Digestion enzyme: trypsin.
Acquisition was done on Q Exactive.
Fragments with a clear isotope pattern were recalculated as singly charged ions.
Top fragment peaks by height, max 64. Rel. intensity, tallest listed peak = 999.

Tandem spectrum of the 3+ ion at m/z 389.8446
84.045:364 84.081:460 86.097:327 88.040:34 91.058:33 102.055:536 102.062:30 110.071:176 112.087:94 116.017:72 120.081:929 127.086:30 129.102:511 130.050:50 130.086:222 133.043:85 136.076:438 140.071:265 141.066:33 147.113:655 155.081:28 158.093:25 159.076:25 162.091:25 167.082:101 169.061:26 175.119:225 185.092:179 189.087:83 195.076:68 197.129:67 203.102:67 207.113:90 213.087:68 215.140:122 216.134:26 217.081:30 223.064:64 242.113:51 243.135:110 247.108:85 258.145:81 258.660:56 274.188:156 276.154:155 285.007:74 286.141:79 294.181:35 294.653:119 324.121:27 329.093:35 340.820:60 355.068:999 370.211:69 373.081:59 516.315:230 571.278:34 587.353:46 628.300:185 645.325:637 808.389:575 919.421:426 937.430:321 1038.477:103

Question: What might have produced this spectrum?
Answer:
  ETEYGPC[Carbamidomethyl]RR [near certain, 99%]

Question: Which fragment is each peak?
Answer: 645.325 [y_5], 808.389 [y_6], 102.055 [a_1], 136.076 [immonium Y], 919.421 [y_7-H2O], 84.045 [immonium E-H2O], 937.430 [y_7], 175.119 [y_1], 628.300 [y_5-NH3], 294.653 [y_4++], 1038.477 [y_8], 112.087 [immonium R-NH3], 133.043 [immonium C(cam)], 286.141 [y_4-NH3++], 213.087 [b_2-H2O], 203.102 [a_2], 571.278 [y_4-NH3], 158.093 [y_1-NH3]

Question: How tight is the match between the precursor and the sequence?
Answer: Theoretical m/z = 389.8452, thus error = -1.6 ppm.